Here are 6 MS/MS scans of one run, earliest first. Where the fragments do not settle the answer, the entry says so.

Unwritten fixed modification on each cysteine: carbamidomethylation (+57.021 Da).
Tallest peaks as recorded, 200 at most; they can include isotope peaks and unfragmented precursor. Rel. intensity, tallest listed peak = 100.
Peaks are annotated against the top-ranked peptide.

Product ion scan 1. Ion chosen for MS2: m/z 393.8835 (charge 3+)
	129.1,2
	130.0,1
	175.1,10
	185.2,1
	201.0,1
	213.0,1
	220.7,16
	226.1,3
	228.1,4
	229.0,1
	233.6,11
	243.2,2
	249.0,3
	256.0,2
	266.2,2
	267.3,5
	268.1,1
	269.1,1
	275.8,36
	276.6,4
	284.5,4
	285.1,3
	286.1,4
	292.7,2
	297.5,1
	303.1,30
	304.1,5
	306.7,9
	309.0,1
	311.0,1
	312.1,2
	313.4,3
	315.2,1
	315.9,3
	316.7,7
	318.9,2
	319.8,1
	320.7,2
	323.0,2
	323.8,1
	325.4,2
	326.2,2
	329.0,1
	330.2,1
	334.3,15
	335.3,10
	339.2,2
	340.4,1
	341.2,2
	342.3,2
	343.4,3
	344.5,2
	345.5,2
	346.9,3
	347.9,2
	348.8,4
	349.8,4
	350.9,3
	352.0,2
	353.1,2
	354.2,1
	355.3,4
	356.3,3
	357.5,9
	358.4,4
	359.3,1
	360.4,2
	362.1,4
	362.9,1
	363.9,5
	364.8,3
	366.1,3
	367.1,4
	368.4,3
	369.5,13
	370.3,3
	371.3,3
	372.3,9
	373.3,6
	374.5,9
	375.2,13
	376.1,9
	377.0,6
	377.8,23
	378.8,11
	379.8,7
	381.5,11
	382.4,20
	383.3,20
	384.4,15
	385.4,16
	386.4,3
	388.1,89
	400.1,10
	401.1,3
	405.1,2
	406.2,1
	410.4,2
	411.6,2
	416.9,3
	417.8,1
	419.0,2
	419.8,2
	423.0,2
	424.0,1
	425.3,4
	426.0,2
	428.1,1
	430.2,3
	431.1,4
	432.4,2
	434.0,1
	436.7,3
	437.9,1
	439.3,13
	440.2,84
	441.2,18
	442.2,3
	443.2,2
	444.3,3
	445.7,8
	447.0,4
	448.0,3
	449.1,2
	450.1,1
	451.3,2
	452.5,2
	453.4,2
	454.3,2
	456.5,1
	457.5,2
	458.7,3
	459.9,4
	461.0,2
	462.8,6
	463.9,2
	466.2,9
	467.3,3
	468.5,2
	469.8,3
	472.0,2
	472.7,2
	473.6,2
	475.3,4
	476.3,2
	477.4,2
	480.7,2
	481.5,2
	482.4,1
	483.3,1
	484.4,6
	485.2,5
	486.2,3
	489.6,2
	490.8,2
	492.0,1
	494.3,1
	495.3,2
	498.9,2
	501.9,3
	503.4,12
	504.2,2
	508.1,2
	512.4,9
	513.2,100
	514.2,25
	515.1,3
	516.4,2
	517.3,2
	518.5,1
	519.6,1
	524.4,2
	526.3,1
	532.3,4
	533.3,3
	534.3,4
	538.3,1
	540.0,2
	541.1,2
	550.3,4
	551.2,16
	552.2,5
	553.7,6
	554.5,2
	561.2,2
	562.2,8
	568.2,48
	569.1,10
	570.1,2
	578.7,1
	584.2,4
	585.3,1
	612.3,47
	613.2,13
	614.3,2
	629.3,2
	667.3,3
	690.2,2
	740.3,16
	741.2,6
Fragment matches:
- 175.1: y1
- 303.1: y2
- 440.2: y3
- 220.7: y3^2+
- 568.2: y4
- 667.3: y5
- 334.3: y5^2+
- 400.1: b4
- 513.2: b5
- 612.3: b6
- 306.7: b6^2+
- 740.3: b7
- 439.3: b8^2+
- 503.4: b9^2+
- 551.2: y4-17
- 388.1: parent-18^3+
- 401.1: b4 M+1
- 441.2: y3 M+1
- 514.2: b5 M+1
- 552.2: y4-17 M+1
- 569.1: y4 M+1
- 613.2: b6 M+1
- 741.2: b7 M+1
First choice: [Acetyl]-GRSGLVQHQR
Certainty: high, 85%
Other possibilities: another sequence or form - very low, 15%
PTMs: acetylation on the N-terminus
Calculated mass: 1178.6269 Da
Order taken from the database: G1-G4

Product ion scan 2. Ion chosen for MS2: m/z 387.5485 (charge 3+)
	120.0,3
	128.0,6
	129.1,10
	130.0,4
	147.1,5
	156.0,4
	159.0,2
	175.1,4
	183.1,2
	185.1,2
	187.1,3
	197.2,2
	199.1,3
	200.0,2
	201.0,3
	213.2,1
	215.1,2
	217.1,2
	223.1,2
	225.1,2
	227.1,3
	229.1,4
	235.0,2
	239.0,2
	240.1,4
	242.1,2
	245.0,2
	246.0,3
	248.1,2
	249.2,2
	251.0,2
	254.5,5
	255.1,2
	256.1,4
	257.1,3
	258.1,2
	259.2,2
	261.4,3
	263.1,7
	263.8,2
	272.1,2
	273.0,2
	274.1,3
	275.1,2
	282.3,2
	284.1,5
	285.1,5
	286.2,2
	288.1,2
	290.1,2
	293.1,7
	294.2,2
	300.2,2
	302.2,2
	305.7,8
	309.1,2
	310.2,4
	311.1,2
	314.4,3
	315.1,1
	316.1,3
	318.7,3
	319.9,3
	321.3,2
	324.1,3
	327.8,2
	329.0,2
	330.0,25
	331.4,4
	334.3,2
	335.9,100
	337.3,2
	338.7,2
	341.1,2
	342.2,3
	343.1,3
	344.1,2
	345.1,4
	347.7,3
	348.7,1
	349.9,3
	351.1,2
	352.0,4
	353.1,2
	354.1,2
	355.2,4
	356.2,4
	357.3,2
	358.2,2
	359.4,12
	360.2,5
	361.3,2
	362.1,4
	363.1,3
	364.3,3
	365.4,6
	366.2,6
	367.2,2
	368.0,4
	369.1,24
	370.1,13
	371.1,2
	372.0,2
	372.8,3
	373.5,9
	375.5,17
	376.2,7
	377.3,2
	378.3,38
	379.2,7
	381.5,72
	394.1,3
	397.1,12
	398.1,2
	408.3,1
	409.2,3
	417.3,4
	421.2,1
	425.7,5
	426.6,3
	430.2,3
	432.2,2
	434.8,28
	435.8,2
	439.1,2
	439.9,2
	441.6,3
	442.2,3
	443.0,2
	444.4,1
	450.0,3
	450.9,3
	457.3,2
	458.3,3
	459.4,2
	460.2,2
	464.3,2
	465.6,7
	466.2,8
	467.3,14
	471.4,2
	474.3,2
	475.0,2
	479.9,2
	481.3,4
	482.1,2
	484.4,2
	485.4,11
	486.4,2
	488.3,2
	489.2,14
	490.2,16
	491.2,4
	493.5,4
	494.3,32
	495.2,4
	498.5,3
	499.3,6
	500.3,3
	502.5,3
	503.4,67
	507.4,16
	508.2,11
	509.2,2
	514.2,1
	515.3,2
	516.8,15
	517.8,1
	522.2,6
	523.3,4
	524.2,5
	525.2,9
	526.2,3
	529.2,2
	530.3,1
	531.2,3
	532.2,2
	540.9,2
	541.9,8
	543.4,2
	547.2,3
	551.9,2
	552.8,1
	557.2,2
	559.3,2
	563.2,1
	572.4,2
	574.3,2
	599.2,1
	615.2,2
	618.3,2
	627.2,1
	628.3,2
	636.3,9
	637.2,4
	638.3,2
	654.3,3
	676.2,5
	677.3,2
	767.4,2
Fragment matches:
- 397.1: y3
- 525.2: y4
- 654.3: y5
- 434.8: y7^2+
- 503.4: y8^2+
- 335.9: y8^3+
- 394.1: b3
- 636.3: b5
- 129.1: y1-18
- 494.3: y8-18^2+
- 489.2: b4-18
- 381.5: parent-18^3+
- 398.1: y3 M+1
- 526.2: y4 M+1
- 637.2: b5 M+1
First choice: [Acetyl]-LHTLEKSYK
Certainty: high, 90%
Other possibilities: n/a
PTMs: acetylation on the N-terminus
Calculated mass: 1159.6237 Da
Order taken from the database: S7-K9

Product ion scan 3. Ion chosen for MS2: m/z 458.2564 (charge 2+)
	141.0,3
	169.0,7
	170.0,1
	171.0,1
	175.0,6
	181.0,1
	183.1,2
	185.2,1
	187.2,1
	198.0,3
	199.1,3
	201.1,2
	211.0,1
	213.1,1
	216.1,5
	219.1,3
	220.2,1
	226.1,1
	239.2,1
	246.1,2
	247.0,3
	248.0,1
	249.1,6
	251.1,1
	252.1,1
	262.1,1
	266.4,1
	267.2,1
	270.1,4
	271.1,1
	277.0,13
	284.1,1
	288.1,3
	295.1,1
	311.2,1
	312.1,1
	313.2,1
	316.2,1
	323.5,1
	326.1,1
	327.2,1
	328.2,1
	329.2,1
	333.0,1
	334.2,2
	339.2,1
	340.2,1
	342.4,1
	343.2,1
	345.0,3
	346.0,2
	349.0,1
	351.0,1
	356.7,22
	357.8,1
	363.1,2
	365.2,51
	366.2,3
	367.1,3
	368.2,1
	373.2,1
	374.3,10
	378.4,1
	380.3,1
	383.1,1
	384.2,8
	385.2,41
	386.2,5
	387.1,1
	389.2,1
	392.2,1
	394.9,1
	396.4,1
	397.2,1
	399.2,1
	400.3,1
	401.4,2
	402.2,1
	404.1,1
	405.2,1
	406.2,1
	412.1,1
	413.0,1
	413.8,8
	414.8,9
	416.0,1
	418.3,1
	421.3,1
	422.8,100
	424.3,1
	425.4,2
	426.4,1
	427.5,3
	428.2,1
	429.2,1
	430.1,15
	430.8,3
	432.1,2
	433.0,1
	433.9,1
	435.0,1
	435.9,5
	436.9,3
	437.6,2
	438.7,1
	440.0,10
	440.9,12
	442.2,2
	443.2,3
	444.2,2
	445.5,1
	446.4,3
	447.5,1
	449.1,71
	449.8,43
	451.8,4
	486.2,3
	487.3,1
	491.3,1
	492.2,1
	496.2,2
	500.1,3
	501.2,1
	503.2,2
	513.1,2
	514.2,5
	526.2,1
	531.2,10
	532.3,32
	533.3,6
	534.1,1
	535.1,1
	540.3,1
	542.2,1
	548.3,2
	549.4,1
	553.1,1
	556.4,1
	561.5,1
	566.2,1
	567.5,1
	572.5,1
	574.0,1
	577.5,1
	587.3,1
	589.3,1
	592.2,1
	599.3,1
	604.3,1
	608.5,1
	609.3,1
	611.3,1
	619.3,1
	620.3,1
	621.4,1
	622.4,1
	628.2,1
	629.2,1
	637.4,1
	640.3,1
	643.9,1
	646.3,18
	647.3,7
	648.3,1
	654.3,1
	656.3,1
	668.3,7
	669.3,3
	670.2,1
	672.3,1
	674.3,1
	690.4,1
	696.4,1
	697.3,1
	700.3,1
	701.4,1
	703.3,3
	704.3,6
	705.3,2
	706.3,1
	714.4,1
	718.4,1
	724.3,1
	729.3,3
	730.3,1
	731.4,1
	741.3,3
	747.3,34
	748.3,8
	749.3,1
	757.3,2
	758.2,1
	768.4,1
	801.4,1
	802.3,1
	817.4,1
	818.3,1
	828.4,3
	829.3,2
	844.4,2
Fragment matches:
- 175.0: y1
- 288.1: y2
- 385.2: y3
- 532.3: y4
- 646.3: y5
- 747.3: y6
- 374.3: y6^2+
- 422.8: y7^2+
- 169.0: b2
- 384.2: b4
- 531.2: b5
- 741.3: b7
- 729.3: y6-18
- 365.2: y6-18^2+
- 514.2: b5-17
- 141.0: a2
- 503.2: a5
- 449.1: parent-18^2+
- 386.2: y3 M+1
- 533.3: y4 M+1
- 647.3: y5 M+1
- 730.3: y6-18 M+1
- 748.3: y6 M+1
First choice: APTNFPLR
Certainty: very high, 99%
Other possibilities: n/a
PTMs: none
Calculated mass: 914.4974 Da
Cleavage: one end was not made by the enzyme
Order taken from the database: none

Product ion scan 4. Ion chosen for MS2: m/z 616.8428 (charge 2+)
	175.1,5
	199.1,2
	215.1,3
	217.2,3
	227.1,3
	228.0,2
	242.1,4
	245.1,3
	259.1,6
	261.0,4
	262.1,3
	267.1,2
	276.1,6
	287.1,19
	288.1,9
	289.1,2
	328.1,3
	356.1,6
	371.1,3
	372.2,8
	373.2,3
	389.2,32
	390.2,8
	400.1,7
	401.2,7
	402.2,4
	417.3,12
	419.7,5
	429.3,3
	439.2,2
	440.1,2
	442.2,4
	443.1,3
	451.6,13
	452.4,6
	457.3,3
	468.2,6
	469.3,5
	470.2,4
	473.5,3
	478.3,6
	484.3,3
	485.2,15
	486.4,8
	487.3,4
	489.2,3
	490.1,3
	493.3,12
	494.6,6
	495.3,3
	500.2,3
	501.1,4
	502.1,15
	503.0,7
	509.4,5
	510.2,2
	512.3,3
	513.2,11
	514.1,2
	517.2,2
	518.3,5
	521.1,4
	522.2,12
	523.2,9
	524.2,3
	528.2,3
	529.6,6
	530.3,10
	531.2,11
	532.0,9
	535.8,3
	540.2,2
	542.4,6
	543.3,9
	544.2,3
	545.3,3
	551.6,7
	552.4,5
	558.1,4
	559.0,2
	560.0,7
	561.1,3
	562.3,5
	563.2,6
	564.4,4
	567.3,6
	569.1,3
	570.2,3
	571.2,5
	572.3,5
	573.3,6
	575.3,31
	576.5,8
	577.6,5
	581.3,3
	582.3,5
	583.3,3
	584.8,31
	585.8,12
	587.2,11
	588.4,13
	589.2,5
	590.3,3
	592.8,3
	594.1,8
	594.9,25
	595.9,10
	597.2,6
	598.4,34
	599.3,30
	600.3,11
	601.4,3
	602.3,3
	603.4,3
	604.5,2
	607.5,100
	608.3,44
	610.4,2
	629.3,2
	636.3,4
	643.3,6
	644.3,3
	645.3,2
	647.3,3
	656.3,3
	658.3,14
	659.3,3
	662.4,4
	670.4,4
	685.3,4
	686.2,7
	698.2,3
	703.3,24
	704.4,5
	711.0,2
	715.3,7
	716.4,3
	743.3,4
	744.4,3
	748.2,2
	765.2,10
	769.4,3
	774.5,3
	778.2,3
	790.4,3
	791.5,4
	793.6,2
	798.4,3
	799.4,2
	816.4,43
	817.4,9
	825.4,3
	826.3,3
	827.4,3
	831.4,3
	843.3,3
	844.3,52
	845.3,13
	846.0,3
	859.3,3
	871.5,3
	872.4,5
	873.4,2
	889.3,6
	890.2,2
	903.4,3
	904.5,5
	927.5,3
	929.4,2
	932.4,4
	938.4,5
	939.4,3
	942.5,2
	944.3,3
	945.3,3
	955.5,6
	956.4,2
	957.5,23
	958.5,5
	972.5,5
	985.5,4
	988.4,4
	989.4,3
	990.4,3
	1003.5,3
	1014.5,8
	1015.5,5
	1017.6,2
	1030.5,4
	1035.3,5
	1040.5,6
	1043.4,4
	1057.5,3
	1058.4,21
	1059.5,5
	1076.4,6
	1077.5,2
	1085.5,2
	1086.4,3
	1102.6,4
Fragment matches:
- 175.1: y1
- 276.1: y2
- 518.3: y4
- 575.3: y5
- 703.3: y6
- 816.4: y7
- 972.5: y8
- 417.3: b3
- 530.3: b4
- 658.3: b5
- 715.3: b6
- 844.3: b7
- 957.5: b8
- 1058.4: b9
- 372.2: y3-17
- 685.3: y6-18
- 400.1: b3-17
- 512.3: b4-18
- 513.2: b4-17
- 826.3: b7-18
- 827.4: b7-17
- 1040.5: b9-18
- 389.2: y3 or a3
- 607.5: parent-18^2+
- 373.2: y3-17 M+1
- 514.1: b4-17 M+1
- 576.5: y5 M+1
- 659.3: b5 M+1
- 704.4: y6 M+1
- 716.4: b6 M+1
- 817.4: y7 M+1
- 845.3: b7 M+1
- 958.5: b8 M+1
- 1059.5: b9 M+1
First choice: [Acetyl]-AFRLQGELTR
Certainty: high, 85%
Other possibilities: another sequence or form - very low, 15%
PTMs: acetylation on the N-terminus
Calculated mass: 1231.6673 Da
Order taken from the database: A1-F2

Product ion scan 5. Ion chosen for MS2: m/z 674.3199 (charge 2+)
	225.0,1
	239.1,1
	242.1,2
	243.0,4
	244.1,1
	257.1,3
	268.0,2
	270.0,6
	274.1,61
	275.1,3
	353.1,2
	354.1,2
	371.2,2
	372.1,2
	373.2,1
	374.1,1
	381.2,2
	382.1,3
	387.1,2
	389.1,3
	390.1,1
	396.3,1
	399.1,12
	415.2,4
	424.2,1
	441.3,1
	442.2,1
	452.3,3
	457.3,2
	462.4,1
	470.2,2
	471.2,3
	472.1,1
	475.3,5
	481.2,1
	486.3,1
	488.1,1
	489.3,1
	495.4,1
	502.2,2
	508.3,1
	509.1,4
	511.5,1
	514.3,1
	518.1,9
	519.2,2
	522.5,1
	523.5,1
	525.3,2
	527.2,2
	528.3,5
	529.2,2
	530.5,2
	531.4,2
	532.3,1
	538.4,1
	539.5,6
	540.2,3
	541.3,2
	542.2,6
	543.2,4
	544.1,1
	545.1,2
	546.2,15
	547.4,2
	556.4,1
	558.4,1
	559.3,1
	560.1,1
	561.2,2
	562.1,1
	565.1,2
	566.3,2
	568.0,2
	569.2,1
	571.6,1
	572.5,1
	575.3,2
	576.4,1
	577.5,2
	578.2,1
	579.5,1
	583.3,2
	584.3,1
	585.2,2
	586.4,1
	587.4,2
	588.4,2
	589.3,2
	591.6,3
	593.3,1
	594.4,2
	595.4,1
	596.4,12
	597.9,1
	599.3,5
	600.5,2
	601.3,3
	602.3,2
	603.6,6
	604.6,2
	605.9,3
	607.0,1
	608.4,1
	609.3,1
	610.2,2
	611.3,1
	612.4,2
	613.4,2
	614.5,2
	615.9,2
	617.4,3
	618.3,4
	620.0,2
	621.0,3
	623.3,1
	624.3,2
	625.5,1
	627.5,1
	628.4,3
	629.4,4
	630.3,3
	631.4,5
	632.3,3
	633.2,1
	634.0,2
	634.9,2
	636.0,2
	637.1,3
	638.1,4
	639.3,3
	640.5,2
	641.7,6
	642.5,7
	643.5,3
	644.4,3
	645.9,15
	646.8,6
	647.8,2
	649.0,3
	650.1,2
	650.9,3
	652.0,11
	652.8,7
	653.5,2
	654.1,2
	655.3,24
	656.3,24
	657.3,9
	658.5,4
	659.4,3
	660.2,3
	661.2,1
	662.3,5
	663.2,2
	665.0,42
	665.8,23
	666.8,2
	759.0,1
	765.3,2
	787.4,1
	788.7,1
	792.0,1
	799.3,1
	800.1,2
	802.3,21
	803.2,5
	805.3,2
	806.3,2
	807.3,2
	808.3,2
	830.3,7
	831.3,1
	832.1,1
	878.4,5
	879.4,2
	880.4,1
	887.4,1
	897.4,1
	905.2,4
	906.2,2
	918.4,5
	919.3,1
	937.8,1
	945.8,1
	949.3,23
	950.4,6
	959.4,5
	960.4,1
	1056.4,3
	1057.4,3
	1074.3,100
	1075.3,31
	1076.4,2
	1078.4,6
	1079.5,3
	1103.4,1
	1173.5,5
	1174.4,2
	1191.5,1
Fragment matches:
- 274.1: y2
- 389.1: y3
- 518.1: y4
- 655.3: y5
- 802.3: y6
- 949.3: y7
- 1078.4: y8
- 596.4: y9^2+
- 270.0: b2
- 399.1: b3
- 546.2: b4
- 830.3: b6
- 959.4: b7
- 1074.3: b8
- 257.1: y2-17
- 382.1: b3-17
- 1056.4: b8-18
- 1057.4: b8-17
- 242.1: a2
- 665.0: parent-18^2+
- 519.2: y4 M+1
- 803.2: y6 M+1
- 831.3: b6 M+1
- 950.4: y7 M+1
- 960.4: b7 M+1
- 1075.3: b8 M+1
- 1079.5: y8 M+1
First choice: [Acetyl]-NLEFFHEDVR
Certainty: high, 85%
Other possibilities: another sequence or form - very low, 15%
PTMs: acetylation on the N-terminus
Calculated mass: 1346.6255 Da
Order taken from the database: V9-R10

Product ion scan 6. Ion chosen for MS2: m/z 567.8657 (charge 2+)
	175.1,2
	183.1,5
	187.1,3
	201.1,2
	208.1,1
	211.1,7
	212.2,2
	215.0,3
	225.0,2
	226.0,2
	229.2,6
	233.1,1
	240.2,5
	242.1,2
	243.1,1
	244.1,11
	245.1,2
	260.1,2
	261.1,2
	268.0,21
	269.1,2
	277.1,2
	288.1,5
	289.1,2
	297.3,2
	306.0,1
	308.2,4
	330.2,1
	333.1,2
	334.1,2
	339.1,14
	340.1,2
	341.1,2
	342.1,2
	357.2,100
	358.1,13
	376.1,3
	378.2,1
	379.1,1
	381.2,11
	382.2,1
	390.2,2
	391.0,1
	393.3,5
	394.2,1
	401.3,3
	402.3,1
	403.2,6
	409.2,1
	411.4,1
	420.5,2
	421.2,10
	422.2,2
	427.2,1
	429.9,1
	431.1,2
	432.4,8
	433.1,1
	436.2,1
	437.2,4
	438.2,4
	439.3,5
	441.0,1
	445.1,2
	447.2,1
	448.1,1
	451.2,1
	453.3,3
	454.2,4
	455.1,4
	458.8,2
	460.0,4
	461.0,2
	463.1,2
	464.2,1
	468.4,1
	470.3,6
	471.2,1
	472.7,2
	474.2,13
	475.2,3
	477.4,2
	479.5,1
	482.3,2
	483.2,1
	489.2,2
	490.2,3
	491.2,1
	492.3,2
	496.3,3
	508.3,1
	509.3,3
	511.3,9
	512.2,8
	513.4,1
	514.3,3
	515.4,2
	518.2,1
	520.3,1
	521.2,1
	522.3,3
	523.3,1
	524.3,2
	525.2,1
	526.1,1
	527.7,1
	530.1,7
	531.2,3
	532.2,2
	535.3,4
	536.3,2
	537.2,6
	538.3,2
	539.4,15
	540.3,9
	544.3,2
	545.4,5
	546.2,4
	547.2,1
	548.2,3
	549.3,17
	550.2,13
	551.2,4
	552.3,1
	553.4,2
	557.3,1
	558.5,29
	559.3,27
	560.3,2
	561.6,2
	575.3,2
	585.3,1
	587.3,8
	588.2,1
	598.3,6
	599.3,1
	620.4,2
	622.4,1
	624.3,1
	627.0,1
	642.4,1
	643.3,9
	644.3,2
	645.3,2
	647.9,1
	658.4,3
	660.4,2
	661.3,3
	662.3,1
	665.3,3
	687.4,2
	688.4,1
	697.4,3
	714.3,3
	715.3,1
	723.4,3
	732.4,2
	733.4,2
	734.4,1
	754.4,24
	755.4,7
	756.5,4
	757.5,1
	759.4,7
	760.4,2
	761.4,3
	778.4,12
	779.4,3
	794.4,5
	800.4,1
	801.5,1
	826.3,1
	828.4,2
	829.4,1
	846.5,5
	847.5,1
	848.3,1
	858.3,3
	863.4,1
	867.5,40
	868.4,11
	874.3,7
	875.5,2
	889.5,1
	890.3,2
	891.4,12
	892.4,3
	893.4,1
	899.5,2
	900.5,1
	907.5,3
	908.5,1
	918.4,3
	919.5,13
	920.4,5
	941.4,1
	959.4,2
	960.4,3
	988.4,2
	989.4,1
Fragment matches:
- 244.1: y2
- 357.2: y3
- 470.3: y4
- 598.3: y5
- 697.4: y6
- 754.4: y7
- 867.5: y8
- 268.0: b2
- 381.2: b3
- 438.2: b4
- 537.2: b5
- 665.3: b6
- 778.4: b7
- 891.4: b8
- 339.1: y3-18
- 421.2: b4-17
- 358.1: y3 M+1
- 382.2: b3 M+1
- 422.2: b4-17 M+1
- 471.2: y4 M+1
- 538.3: b5 M+1
- 599.3: y5 M+1
- 755.4: y7 M+1
- 779.4: b7 M+1
- 868.4: y8 M+1
- 892.4: b8 M+1
First choice: [Delta:H(2)C(2)]-LQLGVQLLPK
Certainty: moderate, 65%
Other possibilities: another sequence or form - very low, 35%

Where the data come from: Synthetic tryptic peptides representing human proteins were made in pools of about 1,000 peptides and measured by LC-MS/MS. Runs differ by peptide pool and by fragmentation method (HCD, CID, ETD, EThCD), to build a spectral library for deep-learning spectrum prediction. Conditions of this sample: run type: standard; material: synthetic tryptic peptide pool. Instrument used: Orbitrap Fusion ETD. Fragmentation used: CID. Fragment tolerance: 0.5 m/z. The peptides are synthetic standards.